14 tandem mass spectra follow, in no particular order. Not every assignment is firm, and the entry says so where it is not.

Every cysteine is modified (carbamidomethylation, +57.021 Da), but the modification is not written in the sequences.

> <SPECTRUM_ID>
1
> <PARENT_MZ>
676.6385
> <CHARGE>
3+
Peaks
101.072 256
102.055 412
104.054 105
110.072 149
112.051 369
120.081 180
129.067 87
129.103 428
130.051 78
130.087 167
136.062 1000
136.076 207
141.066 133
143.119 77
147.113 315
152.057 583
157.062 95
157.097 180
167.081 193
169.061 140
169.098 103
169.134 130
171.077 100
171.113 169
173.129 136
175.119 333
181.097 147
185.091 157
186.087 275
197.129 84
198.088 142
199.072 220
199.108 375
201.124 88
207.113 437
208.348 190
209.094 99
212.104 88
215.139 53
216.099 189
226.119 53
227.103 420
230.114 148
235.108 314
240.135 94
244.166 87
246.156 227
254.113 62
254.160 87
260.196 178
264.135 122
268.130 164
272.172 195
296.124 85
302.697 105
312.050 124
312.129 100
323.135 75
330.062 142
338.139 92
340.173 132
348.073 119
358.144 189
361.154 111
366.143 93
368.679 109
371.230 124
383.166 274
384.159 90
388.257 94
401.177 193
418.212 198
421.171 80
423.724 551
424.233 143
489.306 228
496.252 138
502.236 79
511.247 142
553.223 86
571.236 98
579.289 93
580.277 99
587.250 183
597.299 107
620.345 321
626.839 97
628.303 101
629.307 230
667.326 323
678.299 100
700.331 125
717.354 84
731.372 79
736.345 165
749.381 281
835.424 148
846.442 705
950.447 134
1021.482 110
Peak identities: [(147.11, "y1"), (260.20, "y2"), (388.26, "y3"), (489.31, "y4"), (620.35, "y5"), (749.38, "y6"), (846.44, "y7"), (423.72, "y7++"), (667.33, "y12++"), (186.09, "b2"), (401.18, "b4"), (129.10, "y1-H2O"), (130.09, "y1-NH3"), (371.23, "y3-NH3"), (731.37, "y6-H2O"), (169.06, "b2-NH3"), (383.17, "b4-H2O"), (384.16, "b4-NH3"), (496.25, "b5-H2O"), (597.30, "b6-H3PO4"), (358.14, "internal PEM"), (361.15, "internal MTQ"), (587.25, "internal PEMTQ"), (700.33, "internal PEMTQI"), (101.07, "imm Q"), (102.06, "imm E"), (104.05, "imm M")]
Hits:
- ANNTIT[Phospho]PSSSEPEMTQIK (prob. 0.60)
- ANNTITPS[Phospho]SSEPEMTQIK (prob. 0.15)
- ANNTITPSS[Phospho]SEPEMTQIK (prob. 0.10)
- ANNTITPSSS[Phospho]EPEMTQIK (prob. 0.05)
Positional isomers that this scan does not fully resolve.

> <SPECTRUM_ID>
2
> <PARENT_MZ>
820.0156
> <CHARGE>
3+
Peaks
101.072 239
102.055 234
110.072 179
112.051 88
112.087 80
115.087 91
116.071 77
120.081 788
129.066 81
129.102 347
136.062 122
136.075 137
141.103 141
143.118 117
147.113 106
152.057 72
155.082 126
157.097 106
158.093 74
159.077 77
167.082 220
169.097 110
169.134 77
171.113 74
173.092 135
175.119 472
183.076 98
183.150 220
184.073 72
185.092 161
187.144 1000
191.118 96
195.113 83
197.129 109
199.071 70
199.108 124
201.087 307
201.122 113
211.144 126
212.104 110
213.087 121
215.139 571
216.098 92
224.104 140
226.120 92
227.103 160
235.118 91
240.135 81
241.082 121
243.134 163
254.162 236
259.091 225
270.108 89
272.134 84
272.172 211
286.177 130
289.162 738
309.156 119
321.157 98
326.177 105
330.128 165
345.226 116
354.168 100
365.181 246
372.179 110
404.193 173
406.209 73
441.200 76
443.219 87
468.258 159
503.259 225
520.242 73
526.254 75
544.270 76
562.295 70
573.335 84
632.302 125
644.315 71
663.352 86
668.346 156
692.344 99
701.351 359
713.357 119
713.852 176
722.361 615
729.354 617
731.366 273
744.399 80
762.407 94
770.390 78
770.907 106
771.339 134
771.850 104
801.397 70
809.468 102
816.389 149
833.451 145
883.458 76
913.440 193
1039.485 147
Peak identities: [(175.12, "y1"), (289.16, "y2"), (404.19, "y3"), (503.26, "y4"), (632.30, "y5"), (729.35, "y6"), (365.18, "y6++"), (816.39, "y7"), (913.44, "y8"), (215.14, "b2"), (286.18, "b3"), (158.09, "y1-NH3"), (272.13, "y2-NH3"), (1039.49, "y10-H3PO4"), (520.24, "y10-H3PO4++"), (197.13, "b2-H2O"), (526.25, "b5-H2O"), (187.14, "a2"), (326.18, "internal PEV"), (330.13, "internal AEE"), (354.17, "internal EEL-H2O"), (372.18, "internal EEL"), (441.20, "internal PEVD"), (443.22, "internal LAEE"), (102.06, "imm E"), (112.09, "imm R-NH3"), (120.08, "imm F")]
Hits:
- TLAEELEEFDGSGS[Phospho]PSPEVDNR (prob. 0.95)
Monoisotopic mass: 2457.0221 Da | Mass error: +1.2 ppm

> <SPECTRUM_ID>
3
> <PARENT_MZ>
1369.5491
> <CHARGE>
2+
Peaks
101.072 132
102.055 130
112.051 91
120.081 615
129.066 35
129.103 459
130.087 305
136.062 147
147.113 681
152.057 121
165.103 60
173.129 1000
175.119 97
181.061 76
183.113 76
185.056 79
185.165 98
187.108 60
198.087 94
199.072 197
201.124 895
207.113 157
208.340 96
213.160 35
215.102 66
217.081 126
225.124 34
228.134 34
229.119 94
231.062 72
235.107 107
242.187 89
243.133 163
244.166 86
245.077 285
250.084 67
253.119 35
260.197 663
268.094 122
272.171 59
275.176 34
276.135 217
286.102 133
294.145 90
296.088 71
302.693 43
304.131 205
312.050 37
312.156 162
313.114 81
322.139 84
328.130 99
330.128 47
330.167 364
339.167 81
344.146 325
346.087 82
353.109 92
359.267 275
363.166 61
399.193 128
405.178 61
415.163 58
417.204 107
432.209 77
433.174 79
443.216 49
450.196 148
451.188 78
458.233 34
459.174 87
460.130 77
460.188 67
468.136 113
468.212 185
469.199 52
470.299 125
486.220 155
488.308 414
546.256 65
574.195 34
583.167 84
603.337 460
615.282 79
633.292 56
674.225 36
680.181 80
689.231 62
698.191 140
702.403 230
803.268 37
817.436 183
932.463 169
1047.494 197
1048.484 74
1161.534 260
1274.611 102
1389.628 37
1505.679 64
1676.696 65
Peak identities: none made
Hits: not identified

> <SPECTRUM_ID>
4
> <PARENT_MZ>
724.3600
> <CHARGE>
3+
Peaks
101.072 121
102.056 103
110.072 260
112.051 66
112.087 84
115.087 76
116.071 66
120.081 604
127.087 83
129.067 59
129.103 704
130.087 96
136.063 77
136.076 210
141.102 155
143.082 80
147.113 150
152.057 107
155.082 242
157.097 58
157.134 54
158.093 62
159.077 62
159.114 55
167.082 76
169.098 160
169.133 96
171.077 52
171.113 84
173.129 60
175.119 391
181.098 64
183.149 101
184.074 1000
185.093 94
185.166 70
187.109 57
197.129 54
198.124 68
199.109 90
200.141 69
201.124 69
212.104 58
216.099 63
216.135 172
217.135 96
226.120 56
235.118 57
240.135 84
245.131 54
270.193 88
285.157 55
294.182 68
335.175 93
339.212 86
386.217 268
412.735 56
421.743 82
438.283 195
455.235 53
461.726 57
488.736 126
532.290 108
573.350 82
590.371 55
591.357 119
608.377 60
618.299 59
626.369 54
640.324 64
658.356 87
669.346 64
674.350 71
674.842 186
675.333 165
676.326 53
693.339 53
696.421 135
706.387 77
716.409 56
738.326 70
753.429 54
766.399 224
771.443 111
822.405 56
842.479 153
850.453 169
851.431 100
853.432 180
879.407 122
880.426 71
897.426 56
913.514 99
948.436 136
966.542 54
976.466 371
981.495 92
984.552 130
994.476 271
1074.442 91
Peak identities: [(175.12, "y1"), (386.22, "y3"), (1074.44, "y9"), (200.14, "b2"), (658.36, "b8"), (771.44, "b9"), (842.48, "b10"), (421.74, "b10++"), (913.51, "b11"), (984.55, "b12"), (158.09, "y1-NH3"), (455.24, "y4-H3PO4"), (618.30, "y5-H3PO4"), (675.33, "y6-H3PO4"), (822.41, "y7-H3PO4"), (879.41, "y8-H3PO4"), (976.47, "y9-H3PO4"), (488.74, "y9-H3PO4++"), (285.16, "b7-H2O++"), (753.43, "b9-H2O"), (412.74, "b10-H2O++"), (966.54, "b12-H2O"), (216.10, "internal GSA"), (112.09, "imm R-NH3"), (120.08, "imm F"), (136.08, "imm Y"), (676.33, "y6-H3PO4 13C")]
Hits:
- KASVGGSAIAAALPGFGYS[Phospho]PNR (prob. 0.99)
Monoisotopic mass: 2170.0572 Da | Mass error: +0.4 ppm

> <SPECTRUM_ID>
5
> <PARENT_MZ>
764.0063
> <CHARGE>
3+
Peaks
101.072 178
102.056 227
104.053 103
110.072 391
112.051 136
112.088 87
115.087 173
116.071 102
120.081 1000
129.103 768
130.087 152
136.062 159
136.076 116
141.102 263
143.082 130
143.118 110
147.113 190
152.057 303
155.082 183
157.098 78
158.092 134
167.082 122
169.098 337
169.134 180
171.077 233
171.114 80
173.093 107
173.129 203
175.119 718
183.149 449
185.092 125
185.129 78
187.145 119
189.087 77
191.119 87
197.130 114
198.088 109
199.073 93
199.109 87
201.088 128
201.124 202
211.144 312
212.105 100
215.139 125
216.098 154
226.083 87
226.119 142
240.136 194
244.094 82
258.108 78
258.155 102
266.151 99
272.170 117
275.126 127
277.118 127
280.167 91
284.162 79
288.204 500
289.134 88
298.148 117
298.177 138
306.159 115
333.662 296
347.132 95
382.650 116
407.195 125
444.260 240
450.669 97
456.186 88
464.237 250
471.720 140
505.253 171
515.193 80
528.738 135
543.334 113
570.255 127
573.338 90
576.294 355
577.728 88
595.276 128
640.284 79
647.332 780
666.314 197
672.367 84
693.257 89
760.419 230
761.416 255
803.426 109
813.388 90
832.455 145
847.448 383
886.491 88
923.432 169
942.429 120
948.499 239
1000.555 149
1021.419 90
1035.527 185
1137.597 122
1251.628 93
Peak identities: [(175.12, "y1"), (306.16, "y2"), (505.25, "y4"), (576.29, "y5"), (647.33, "y6"), (760.42, "y7"), (847.45, "y8"), (948.50, "y9"), (1035.53, "y10"), (258.16, "b2"), (693.26, "b5"), (347.13, "b5++"), (382.65, "b6++"), (456.19, "b7++"), (577.73, "b9++"), (158.09, "y1-NH3"), (289.13, "y2-NH3"), (464.24, "b4-H3PO4"), (595.28, "b5-H3PO4"), (666.31, "b6-H3PO4"), (333.66, "b6-H3PO4++"), (813.39, "b7-H3PO4"), (407.20, "b7-H3PO4++"), (942.43, "b8-H3PO4"), (471.72, "b8-H3PO4++"), (528.74, "b9-H3PO4++"), (101.07, "imm Q"), (102.06, "imm E"), (104.05, "imm M"), (110.07, "imm H"), (112.09, "imm R-NH3"), (120.08, "imm F")]
Hits:
- TRS[Phospho]HMAFENTSTSIAAAQMR (prob. 0.90)
- T[Phospho]RSHMAFENTSTSIAAAQMR (prob. 0.10)
Positional isomers that this scan does not fully resolve.
Monoisotopic mass: 2289.0032 Da | Mass error: -2.7 ppm

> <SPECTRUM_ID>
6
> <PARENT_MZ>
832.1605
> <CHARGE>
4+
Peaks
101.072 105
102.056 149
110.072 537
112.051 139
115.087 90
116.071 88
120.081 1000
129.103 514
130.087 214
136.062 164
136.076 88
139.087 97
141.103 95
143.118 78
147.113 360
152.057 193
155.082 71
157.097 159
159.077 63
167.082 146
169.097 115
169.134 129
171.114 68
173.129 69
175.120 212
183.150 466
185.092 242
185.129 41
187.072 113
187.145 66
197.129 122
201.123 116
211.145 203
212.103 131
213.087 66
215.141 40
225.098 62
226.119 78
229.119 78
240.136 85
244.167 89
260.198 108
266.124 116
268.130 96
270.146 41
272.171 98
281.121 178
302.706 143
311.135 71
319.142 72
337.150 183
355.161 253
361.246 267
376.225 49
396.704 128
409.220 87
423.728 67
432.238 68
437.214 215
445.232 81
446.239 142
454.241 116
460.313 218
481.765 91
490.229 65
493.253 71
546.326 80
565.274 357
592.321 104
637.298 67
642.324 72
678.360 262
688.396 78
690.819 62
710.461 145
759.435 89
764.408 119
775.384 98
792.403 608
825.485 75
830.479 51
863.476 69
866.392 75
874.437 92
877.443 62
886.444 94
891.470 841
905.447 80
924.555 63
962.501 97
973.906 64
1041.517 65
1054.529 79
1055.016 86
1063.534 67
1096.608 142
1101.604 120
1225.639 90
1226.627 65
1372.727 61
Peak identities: none made
Hits: unidentified

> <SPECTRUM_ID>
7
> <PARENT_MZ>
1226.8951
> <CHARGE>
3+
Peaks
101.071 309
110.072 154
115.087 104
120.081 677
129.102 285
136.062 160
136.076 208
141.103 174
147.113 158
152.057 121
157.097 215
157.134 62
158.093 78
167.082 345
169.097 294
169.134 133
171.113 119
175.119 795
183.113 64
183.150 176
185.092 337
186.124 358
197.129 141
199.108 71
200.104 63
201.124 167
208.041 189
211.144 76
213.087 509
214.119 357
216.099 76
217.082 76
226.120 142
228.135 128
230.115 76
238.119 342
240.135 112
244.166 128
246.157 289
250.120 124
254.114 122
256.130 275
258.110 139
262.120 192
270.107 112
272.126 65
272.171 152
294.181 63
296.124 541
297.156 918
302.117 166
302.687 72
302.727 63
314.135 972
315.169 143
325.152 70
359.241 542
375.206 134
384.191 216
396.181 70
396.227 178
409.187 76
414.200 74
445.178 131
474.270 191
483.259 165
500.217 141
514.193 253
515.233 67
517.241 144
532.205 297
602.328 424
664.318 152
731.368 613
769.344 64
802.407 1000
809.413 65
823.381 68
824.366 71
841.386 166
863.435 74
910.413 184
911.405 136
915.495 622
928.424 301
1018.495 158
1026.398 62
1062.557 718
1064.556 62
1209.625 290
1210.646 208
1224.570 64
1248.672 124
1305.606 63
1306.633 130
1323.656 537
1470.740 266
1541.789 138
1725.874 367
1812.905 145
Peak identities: none made
Hits: unassigned

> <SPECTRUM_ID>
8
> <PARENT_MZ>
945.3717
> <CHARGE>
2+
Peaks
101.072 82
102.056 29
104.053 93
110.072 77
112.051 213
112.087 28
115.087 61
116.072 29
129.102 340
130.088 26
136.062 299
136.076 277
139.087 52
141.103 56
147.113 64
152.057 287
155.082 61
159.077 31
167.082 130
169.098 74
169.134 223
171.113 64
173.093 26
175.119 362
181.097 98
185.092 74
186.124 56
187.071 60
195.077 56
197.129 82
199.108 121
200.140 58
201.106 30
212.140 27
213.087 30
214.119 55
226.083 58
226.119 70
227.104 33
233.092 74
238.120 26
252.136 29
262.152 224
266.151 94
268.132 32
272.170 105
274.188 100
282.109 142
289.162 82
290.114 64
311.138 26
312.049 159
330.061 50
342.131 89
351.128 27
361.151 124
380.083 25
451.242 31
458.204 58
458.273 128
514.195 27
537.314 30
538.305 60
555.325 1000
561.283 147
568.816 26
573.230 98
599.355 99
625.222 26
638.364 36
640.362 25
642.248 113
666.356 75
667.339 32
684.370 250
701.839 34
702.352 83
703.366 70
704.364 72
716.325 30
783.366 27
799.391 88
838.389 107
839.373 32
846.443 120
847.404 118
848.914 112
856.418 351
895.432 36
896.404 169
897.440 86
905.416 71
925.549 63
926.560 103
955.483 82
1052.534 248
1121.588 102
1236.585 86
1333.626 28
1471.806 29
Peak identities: [(175.12, "y1"), (262.15, "y2"), (458.27, "y4"), (555.33, "y5"), (684.37, "y6"), (799.39, "y7"), (856.42, "y8"), (955.48, "y9"), (1052.53, "y10"), (537.31, "y5-H2O"), (538.31, "y5-NH3"), (666.36, "y6-H2O"), (667.34, "y6-NH3"), (561.28, "y11-H3PO4++"), (1236.59, "y12-H3PO4"), (361.15, "b4-H3PO4"), (458.20, "b5-H3PO4"), (573.23, "b6-H3PO4"), (101.07, "a2"), (169.13, "internal PV-CO"), (185.09, "internal PD-CO"), (197.13, "internal PV"), (199.11, "internal EP-CO"), (213.09, "internal PD"), (227.10, "internal EP"), (342.13, "internal DEP"), (380.08, "internal S[Phospho]PD"), (102.06, "imm E"), (112.09, "imm R-NH3"), (136.08, "imm Y")]
Hits:
- AGYS[Phospho]PDS[Phospho]PVGDEPPVSR (prob. 0.99)
Monoisotopic mass: 1888.7282 Da | Mass error: +0.4 ppm

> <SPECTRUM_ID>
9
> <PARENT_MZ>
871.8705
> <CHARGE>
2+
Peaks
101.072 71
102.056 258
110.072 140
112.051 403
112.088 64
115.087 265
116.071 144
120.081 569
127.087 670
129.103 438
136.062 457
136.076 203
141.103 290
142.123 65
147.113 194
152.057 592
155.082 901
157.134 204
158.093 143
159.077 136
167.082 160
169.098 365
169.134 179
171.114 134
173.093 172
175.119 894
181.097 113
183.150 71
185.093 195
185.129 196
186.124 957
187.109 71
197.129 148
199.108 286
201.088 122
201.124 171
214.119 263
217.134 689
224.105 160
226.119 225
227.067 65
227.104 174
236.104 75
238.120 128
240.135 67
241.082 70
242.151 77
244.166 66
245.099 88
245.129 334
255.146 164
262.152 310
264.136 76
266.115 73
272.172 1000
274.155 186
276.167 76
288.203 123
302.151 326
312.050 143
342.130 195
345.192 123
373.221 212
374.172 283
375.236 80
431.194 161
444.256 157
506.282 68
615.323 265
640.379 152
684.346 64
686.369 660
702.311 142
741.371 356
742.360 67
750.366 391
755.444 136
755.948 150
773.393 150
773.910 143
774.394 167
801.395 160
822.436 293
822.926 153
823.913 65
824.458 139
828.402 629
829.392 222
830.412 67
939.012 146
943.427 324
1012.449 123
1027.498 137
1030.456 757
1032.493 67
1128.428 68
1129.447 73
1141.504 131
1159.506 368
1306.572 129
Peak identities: [(175.12, "y1"), (272.17, "y2"), (373.22, "y3"), (444.26, "y4"), (185.13, "b2"), (242.15, "b3"), (1128.43, "b11"), (158.09, "y1-NH3"), (255.15, "y2-NH3"), (741.37, "y8-H3PO4"), (828.40, "y9-H3PO4"), (1159.51, "y12-H3PO4"), (1306.57, "y13-H3PO4"), (702.31, "y14-H3PO4++"), (943.43, "b10-H2O"), (1030.46, "b11-H3PO4"), (157.13, "a2"), (226.12, "internal AGP"), (302.15, "internal GPF"), (374.17, "internal PFE"), (431.19, "internal GPFE"), (102.06, "imm E"), (112.09, "imm R-NH3"), (120.08, "imm F"), (829.39, "y9-H3PO4 13C"), (1129.45, "b11 13C")]
Hits:
- LAGPFESDSGS[Phospho]GNATPR (prob. 0.95)
Monoisotopic mass: 1741.7309 Da | Mass error: -2.5 ppm

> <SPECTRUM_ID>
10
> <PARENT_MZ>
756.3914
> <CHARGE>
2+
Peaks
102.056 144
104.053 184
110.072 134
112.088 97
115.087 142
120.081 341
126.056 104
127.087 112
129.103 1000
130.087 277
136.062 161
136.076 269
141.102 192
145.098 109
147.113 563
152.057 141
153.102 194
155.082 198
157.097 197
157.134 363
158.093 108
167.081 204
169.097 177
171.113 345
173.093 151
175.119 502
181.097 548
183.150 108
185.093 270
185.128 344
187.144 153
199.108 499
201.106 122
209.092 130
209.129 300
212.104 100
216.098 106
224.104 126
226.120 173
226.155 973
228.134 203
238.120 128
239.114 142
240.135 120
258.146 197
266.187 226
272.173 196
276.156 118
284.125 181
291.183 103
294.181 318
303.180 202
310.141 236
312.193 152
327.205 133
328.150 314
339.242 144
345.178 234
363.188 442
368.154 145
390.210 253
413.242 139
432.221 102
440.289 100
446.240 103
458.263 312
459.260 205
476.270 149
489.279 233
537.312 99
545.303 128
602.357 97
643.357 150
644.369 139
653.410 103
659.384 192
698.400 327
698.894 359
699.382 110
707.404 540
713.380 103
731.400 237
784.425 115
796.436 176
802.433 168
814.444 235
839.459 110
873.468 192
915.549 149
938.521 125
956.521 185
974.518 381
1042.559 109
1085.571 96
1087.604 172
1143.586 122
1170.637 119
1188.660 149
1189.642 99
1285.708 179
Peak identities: [(147.11, "y1"), (276.16, "y2"), (363.19, "y3"), (476.27, "y4"), (226.16, "b2"), (327.21, "b3"), (440.29, "b4"), (129.10, "y1-H2O"), (130.09, "y1-NH3"), (258.15, "y2-H2O"), (345.18, "y3-H2O"), (458.26, "y4-H2O"), (644.37, "y6-H3PO4"), (731.40, "y7-H3PO4"), (802.43, "y8-H3PO4"), (873.47, "y9-H3PO4"), (974.52, "y10-H3PO4"), (1087.60, "y11-H3PO4"), (1188.66, "y12-H3PO4"), (1285.71, "y13-H3PO4"), (643.36, "y13-H3PO4++"), (209.13, "b2-NH3"), (839.46, "b9-H3PO4"), (707.40, "p-H3PO4++"), (294.18, "internal PTI-H2O"), (312.19, "internal PTI"), (413.24, "internal PTIT"), (102.06, "imm E"), (459.26, "y4-H2O 13C")]
Hits:
- KPTITAASS[Phospho]VISEK (prob. 0.65)
- KPTITAAS[Phospho]SVISEK (prob. 0.30)
Positional isomers that this scan does not fully resolve.

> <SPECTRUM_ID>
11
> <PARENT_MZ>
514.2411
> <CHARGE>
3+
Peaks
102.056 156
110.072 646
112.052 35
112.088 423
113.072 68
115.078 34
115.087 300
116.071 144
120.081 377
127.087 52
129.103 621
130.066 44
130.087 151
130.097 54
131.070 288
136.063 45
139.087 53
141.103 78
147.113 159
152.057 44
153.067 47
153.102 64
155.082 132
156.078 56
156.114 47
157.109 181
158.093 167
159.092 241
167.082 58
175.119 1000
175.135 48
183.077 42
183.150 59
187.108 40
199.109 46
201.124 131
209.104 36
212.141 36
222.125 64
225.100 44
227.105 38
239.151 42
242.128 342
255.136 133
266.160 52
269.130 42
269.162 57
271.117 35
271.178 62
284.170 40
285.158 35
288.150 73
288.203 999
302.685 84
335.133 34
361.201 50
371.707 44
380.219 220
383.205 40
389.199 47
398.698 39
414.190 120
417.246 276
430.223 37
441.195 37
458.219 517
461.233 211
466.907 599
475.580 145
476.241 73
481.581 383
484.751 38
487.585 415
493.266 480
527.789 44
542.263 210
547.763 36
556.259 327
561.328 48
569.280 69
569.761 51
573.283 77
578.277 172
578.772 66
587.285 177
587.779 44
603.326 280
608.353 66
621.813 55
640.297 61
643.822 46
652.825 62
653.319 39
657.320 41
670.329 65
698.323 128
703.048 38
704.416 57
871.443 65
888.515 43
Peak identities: [(175.12, "y1"), (288.20, "y2"), (417.25, "y3"), (603.33, "y4"), (380.22, "y5++"), (493.27, "y7++"), (288.15, "b2"), (389.20, "b3"), (157.11, "y1-H2O"), (158.09, "y1-NH3"), (271.18, "y2-NH3"), (371.71, "y5-NH3++"), (871.44, "y6-NH3"), (484.75, "y7-NH3++"), (643.82, "y10-H3PO4++"), (458.22, "b4-H3PO4"), (578.28, "b9-H3PO4++"), (361.20, "a3"), (481.58, "p-H3PO4+++"), (383.21, "internal PER"), (569.28, "internal PERW"), (698.32, "internal PERWE"), (102.06, "imm E"), (112.09, "imm R-NH3"), (159.09, "imm W"), (578.77, "b9-H3PO4++ 13C")]
Hits:
- RMTS[Phospho]PERWEIR (prob. 0.99)
Monoisotopic mass: 1539.7017 Da | Mass error: -0.2 ppm

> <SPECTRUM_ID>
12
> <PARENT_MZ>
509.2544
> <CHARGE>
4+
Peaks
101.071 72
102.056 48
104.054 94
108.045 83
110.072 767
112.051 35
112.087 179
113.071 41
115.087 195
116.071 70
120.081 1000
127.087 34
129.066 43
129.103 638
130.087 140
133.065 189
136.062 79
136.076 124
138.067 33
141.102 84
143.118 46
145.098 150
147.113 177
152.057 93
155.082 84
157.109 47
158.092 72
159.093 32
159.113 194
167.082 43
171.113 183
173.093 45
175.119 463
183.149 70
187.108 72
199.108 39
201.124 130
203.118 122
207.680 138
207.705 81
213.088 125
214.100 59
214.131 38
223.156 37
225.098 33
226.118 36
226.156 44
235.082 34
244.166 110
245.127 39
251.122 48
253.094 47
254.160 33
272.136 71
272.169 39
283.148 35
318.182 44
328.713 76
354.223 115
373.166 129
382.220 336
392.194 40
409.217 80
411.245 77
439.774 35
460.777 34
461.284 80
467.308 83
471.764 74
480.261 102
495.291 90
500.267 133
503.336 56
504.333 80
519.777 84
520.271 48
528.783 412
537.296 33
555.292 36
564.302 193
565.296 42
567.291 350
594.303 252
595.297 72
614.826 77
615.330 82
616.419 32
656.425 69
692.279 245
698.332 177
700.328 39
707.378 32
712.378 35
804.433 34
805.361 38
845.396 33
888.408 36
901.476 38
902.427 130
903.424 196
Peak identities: [(147.11, "y1"), (244.17, "y2"), (656.43, "y5"), (328.71, "y5++"), (471.76, "y9++"), (500.27, "y10++"), (528.78, "y11++"), (564.30, "y12++"), (614.83, "y13++"), (214.13, "b2"), (692.28, "b6"), (805.36, "b7"), (129.10, "y1-H2O"), (130.09, "y1-NH3"), (226.16, "y2-H2O"), (519.78, "y11-H2O++"), (520.27, "y11-NH3++"), (555.29, "y12-H2O++"), (283.15, "b3-H3PO4"), (382.22, "b4-H3PO4"), (594.30, "b6-H3PO4"), (707.38, "b7-H3PO4"), (888.41, "b8-H2O"), (101.07, "imm Q"), (112.09, "imm R-NH3"), (595.30, "b6-H3PO4 13C"), (615.33, "y13++ 13C")]
Hits:
- RGS[Phospho]VPDLTAGGGGGDKRQPK as its M+1 isotope (prob. 0.99)
Monoisotopic mass: 2031.9851 Da

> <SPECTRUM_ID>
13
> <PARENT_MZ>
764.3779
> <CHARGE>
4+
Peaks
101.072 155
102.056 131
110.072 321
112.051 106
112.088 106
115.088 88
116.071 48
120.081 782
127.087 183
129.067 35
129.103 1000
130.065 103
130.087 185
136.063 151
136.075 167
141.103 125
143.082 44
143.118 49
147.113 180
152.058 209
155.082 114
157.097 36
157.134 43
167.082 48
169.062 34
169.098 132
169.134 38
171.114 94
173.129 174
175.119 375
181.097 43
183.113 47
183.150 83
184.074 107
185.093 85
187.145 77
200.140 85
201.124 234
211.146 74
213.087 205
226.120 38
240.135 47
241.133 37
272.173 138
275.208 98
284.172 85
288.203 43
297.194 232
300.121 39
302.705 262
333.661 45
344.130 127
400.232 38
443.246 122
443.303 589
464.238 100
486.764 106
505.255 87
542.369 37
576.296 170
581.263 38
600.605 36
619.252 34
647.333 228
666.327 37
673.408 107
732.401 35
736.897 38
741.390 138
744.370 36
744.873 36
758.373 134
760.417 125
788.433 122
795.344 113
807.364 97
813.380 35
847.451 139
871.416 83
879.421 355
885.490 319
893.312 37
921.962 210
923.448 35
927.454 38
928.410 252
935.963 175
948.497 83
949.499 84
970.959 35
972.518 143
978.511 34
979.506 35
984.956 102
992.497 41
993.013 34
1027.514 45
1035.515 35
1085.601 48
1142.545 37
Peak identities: none made
Hits: no reliable match

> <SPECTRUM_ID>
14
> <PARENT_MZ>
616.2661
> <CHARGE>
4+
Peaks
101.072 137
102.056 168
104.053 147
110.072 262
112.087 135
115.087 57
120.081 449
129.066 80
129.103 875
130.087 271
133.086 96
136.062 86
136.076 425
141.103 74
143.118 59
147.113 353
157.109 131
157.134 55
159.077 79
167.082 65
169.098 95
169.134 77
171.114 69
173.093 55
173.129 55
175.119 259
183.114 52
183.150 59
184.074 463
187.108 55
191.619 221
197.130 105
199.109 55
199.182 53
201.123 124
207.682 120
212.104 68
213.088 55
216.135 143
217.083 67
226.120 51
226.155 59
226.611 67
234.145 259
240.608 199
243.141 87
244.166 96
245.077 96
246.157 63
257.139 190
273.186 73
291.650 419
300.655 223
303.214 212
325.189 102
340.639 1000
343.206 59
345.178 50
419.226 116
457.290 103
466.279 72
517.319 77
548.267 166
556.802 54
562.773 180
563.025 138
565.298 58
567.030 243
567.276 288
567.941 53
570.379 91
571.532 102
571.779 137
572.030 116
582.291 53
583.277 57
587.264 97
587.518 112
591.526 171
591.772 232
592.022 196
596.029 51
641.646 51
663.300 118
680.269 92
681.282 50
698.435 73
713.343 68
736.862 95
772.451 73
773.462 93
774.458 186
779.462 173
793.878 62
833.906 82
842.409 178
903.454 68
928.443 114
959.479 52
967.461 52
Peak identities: [(147.11, "y1"), (234.15, "y2"), (419.23, "y4"), (548.27, "y5"), (663.30, "y6"), (959.48, "y9"), (736.86, "y14++"), (793.88, "y15++"), (842.41, "y16++"), (157.11, "b2++"), (240.61, "b3++"), (129.10, "y1-H2O"), (130.09, "y1-NH3"), (216.14, "y2-H2O"), (345.18, "y3-NH3"), (173.09, "y3-NH3++"), (833.91, "y16-NH3++"), (191.62, "b3-H3PO4++"), (257.14, "b4-H3PO4++"), (680.27, "b5-H3PO4"), (340.64, "b5-H3PO4++"), (591.53, "p-H3PO4++++"), (101.07, "imm Q"), (102.06, "imm E"), (104.05, "imm M"), (112.09, "imm R-NH3"), (591.77, "p-H3PO4++++ 13C"), (592.02, "p-H3PO4++++ 13C2"), (681.28, "b5-H3PO4 13C")]
Hits:
- RRS[Phospho]MS[Phospho]PNGNDRAPAKDEGQSK as its M+1 isotope (prob. 0.98)
Monoisotopic mass: 2460.0367 Da

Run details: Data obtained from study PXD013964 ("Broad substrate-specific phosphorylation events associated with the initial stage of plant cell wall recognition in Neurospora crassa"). This one is from Neurospora crassa. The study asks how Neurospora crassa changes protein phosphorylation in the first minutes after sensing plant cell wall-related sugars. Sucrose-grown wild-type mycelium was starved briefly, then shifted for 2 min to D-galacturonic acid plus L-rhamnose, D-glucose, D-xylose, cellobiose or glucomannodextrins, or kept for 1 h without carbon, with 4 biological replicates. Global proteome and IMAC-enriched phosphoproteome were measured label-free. The mass spectrometer was Q Exactive.